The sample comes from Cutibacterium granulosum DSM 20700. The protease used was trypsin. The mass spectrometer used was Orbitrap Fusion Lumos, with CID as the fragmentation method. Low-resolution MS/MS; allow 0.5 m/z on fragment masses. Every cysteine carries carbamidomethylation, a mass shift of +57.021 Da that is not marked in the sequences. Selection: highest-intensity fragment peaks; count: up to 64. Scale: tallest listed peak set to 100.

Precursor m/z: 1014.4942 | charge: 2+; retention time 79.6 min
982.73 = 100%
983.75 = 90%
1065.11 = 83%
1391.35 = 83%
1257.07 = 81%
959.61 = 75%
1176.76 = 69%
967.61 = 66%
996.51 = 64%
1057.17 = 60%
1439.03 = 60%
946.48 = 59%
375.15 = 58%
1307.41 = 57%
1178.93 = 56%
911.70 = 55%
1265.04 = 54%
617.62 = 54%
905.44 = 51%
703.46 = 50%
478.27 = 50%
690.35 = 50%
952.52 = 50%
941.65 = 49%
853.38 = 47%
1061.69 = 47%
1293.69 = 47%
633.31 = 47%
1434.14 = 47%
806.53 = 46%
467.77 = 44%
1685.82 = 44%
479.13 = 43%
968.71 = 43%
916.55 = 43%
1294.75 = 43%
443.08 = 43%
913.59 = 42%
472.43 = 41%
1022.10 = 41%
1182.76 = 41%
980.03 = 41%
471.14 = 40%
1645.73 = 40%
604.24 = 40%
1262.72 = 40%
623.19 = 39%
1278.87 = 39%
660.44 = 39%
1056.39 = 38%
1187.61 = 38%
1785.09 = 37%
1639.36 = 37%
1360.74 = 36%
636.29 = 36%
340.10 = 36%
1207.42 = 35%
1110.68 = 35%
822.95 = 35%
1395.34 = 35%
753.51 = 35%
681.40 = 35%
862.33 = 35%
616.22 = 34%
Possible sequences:
#1 ASLATESWLSAASFQETTK, high, 90%
PTMs: none; Molecular formula: C89H138N22O32; Monoisotopic mass: 2026.9848 Da; Mass error: -5.4 ppm; Bond coverage: 8 of 18; From protein: DNA-directed RNA polymerase subunit beta' (rpoC, A0A9X5LVD1); Location: 1193-1211; Protein's organism: Cutibacterium granulosum
Explained peaks:
478.27 → y4
753.51 → y6
911.70 → y8
982.73 → y9
1182.76 → y11
1685.82 → y15
660.44 → b7
959.61 → b9